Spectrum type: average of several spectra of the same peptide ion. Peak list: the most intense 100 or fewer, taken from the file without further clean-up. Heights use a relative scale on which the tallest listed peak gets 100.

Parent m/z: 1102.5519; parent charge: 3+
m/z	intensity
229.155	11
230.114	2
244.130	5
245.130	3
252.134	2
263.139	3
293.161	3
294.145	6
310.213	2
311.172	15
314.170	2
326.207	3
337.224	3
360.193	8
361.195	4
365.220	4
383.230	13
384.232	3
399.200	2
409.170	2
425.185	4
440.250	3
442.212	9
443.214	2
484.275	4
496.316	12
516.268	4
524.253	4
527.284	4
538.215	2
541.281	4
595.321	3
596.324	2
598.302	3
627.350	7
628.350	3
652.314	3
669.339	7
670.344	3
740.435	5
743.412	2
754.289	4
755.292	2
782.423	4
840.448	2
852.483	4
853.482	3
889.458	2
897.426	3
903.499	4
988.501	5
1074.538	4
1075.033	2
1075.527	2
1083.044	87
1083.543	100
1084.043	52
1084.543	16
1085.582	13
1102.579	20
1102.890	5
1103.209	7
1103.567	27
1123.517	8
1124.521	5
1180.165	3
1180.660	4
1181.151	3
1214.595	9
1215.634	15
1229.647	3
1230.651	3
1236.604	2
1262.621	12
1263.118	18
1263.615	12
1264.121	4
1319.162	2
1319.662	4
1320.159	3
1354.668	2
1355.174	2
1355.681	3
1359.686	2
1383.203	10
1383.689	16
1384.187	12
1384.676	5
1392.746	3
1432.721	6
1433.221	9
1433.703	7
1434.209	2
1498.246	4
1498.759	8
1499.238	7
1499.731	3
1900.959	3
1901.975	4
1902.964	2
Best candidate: NPVMVGAIPFDPRQPSSLYIPESWQSFSR
Est. probability: 90%
Chemical formula: C151H225N39O43S | Monoisotopic mass: 3304.6339 Da | Explained intensity: 65% | Species: Escherichia coli | Residues whose order the peaks leave open: N1-V3, P9-D11, P12-Y19, P21-E22, S23-R29
Peak assignments: 897.426 y7+, 1123.517 y9+, 1236.604 y10+, 1083.044 y18++, 1262.621 y21++, 1319.162 y22++, 1354.668 y23++, 1383.203 y24++, 1432.721 y25++, 1498.246 y26++, 311.172 b3+, 442.212 b4+, 541.281 b5+, 598.302 b6+, 669.339 b7+, 782.423 b8+, 1074.538 y18-NH3++, 293.161 b3-H2O+, 294.145 b3-NH3+, 425.185 b4-NH3+, 524.253 b5-NH3+, 652.314 b7-NH3+, 245.130 int. PF, 443.214 b4+ isotope, 670.344 b7+ isotope, 1075.033 y18-NH3++ isotope, 1075.527 y18-NH3++ 2nd isotope, 1083.543 y18++ isotope, 1084.043 y18++ 2nd isotope, 1084.543 y18++ 3rd isotope, 1124.521 y9+ isotope, 1263.118 y21++ isotope, 1263.615 y21++ 2nd isotope, 1264.121 y21++ 3rd isotope, 1319.662 y22++ isotope, 1320.159 y22++ 2nd isotope, 1355.174 y23++ isotope, 1355.681 y23++ 2nd isotope, 1383.689 y24++ isotope, 1384.187 y24++ 2nd isotope, 1384.676 y24++ 3rd isotope, 1433.221 y25++ isotope, 1433.703 y25++ 2nd isotope, 1434.209 y25++ 3rd isotope, 1498.759 y26++ isotope, 1499.238 y26++ 2nd isotope, 1499.731 y26++ 3rd isotope

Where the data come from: Biological source: Escherichia coli. Note that fragmentation was by HCD.